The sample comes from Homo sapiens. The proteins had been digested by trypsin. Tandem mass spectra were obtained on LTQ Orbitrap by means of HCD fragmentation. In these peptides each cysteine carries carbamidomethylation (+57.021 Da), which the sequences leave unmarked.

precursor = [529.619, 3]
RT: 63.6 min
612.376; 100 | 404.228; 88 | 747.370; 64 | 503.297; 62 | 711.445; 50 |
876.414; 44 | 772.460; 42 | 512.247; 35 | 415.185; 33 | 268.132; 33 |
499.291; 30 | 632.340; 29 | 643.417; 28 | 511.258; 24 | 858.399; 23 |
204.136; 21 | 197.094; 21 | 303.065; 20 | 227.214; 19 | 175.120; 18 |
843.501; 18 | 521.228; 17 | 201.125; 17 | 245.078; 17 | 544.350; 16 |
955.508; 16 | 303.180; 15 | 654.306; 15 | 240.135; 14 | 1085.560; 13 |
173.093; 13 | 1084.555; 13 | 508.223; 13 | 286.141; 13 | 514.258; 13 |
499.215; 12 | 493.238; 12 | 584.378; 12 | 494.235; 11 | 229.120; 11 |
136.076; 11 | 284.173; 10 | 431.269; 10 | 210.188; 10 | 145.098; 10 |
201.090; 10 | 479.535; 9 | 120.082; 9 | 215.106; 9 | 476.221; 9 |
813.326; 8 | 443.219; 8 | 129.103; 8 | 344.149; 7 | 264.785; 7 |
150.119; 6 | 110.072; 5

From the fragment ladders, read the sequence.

The precursor appears at m/z 529.619 with charge 3+; its neutral mass is 1585.835 Da.

y fragments, read from the C-terminus, starting with one water and one proton (19.018):
y1 175.120: +156.102 = R
y2 303.180: +128.060 = Q
y3 404.228: +101.048 = T
y4 503.297: +99.069 = V
y5 632.340: +129.043 = E
y6 747.370: +115.030 = D
y7 876.414: +129.044 = E
Delta mass, final y ion to intact peptide (MH+): 710.43 = a stretch that the mass alone does not identify

In the b series, reading runs from the N-terminus and begins at a proton (1.007):
b ion 499.291: +498.284 = a stretch that the mass alone does not identify
b ion 612.376: +113.085 = L/I
b ion 711.445: +99.069 = V
b ion 955.508: +244.063 = a mass that would fit D + E
b ion 1084.555: +129.047 = E

Reading, N- to C-terminus: {498.284}LVEDEVTQR (unresolved stretches are given as masses). L stands for leucine or isoleucine, which have the same mass.

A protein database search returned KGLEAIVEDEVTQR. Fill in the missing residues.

KGLEA weighs 498.280, for the gap of 498.284.
Its calculated mass is 1585.831 Da, and the precursor gives 1585.835.

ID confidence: confident, 99%
Explained peaks: 173.093 int EA-28; 175.120 y1; 201.090 int EA; 201.125 int VT; 229.120 int VE; 245.078 int ED; 303.180 y2; 344.149 int VED; 404.228 y3; 499.291 b5; 503.297 y4; 584.378 a6; 612.376 b6; 632.340 y5; 711.445 b7; 747.370 y6; 858.399 y7-18; 876.414 y7; 955.508 b9; 1084.555 b10; 1085.560 b10 isotope